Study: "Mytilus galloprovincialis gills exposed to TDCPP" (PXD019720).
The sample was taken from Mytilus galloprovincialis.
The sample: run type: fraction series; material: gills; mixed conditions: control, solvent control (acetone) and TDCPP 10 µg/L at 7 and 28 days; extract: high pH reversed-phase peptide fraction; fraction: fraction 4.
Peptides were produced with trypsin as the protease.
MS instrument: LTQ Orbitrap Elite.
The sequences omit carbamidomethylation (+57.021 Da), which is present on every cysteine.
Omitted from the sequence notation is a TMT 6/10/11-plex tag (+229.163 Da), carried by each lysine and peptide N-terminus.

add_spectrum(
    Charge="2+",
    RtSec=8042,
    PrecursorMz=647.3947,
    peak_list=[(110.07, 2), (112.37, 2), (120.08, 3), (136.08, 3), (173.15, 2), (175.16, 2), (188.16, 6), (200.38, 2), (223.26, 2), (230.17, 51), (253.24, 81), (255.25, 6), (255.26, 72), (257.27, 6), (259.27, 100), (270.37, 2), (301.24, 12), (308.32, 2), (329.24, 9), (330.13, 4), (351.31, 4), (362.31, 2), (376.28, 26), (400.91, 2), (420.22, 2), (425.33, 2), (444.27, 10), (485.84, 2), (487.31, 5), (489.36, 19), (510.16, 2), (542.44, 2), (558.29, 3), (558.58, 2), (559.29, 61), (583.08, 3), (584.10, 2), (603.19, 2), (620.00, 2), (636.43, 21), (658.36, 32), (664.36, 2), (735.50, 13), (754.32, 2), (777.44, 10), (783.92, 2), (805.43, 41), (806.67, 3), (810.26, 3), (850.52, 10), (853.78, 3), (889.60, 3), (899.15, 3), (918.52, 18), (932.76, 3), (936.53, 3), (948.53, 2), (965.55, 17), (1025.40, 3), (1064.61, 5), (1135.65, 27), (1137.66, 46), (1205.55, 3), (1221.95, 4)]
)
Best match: VDDVFIK (99%)
Mods: only the fixed ones | Elemental formula: C55[13C]8H102N10[15N]2O16 | Monoisotopic mass: 1292.7746 Da | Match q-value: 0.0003 | Neutral mass: 1292.775 Da | Residues whose order the peaks leave open: none
Ion assignments:
120.08,imm F
230.17,tag ion
301.24,a1
329.24,b1
330.13,DDV internal
376.28,y1
444.27,b2
489.36,y2
559.29,b3
636.43,y3
658.36,b4
735.50,y4
777.44,a5
805.43,b5
850.52,y5
918.52,b6
948.53,y6-NH3
965.55,y6